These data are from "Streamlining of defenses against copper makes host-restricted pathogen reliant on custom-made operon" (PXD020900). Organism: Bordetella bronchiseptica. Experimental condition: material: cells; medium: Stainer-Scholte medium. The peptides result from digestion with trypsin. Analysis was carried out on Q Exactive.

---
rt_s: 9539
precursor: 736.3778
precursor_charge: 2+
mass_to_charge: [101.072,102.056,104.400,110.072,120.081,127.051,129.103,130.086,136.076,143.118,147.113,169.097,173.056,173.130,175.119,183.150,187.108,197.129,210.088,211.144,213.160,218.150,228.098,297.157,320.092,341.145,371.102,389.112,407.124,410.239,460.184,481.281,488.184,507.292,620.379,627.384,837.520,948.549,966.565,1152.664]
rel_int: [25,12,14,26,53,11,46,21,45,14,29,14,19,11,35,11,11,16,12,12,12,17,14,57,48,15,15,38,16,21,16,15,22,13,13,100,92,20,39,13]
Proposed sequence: N(deam)GM(ox)SVEPLPAQLAK, probability 98%
Mods: deamidation on N1 and oxidation on M3 | Molecular formula: C63H106N16O22S | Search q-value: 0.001 | From protein: ABC transporter, substrate-binding protein, family 7 (L490_2798, A0ABR4RKG5) | Protein positions: 278-291 | Taxon: Bordetella bronchiseptica | Order not shown by the fragments: N1-G2, P7-L8, P9-L12
Fragment ions: {"y6": 627.384, "y8": 837.520, "int PAQ": 297.157, "b3": 320.092, "y1-H2O": 129.103, "y9": 966.565, "b4-H2O": 389.112, "y1": 147.113, "Imm-Q": 101.072, "b5-H2O": 488.184, "int LPAQ": 410.239, "y1-NH3": 130.086, "y9-H2O": 948.549, "b2": 173.056, "y2": 218.150, "b4": 407.124, "int PAQLA": 481.281, "int PA": 169.097, "int PLPAQL": 620.379, "int PLPAQ": 507.292, "y11": 1152.664, "Imm-E": 102.056, "int PL": 211.144, "int PL-CO": 183.150, "int SV": 187.108}